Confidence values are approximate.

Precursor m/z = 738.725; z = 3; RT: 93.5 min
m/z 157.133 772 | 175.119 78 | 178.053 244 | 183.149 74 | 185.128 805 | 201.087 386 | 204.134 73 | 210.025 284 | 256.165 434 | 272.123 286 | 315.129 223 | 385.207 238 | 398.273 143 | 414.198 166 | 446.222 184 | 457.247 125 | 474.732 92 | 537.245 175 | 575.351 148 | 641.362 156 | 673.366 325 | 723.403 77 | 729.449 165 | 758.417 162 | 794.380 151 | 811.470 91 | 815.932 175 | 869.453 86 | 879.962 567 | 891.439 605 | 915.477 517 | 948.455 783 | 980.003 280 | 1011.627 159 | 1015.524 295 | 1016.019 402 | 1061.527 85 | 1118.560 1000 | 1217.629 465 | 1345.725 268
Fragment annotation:
- y1, 175.12
- y4, 537.25
- y7, 794.38
- y8, 891.44
- y8^2, 446.22
- y9, 948.46
- y9^2, 474.73
- y11, 1118.56
- y12, 1217.63
- y13, 1345.73
- y13^2, 673.37
- y15^2, 758.42
- y16^2, 815.93
- y18^2, 879.96
- y19^2, 915.48
- y20^2, 980.00
- y21^2, 1015.52
- b2, 185.13
- b3, 256.17
- b4, 385.21
- a2, 157.13
- internal AE, 201.09
- internal AEA, 272.12
- internal AGAD, 315.13
- internal AVKV, 398.27
- y21^2+i, 1016.02
Candidates:
1) ALAEAGADAVKVGIGPGSIC[+57.0215]TTR	99%
Elemental formula: C93H160N28O32S
Theoretical neutral mass: 2213.1474 Da
Explained intensity: 84%
Bonds covered: 14 of 22
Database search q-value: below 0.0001
Species: Pseudomonas aeruginosa
Measured neutral mass: 2213.153 Da
Residues whose order the peaks leave open: A1-L2, G6-A7, A9-V10, G13-I14, G17-I19, C20-T22

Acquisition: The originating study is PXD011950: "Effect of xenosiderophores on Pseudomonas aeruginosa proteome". Sample from Pseudomonas aeruginosa PAO1. Proteolysis was carried out with trypsin. Note that the instrument was Q Exactive.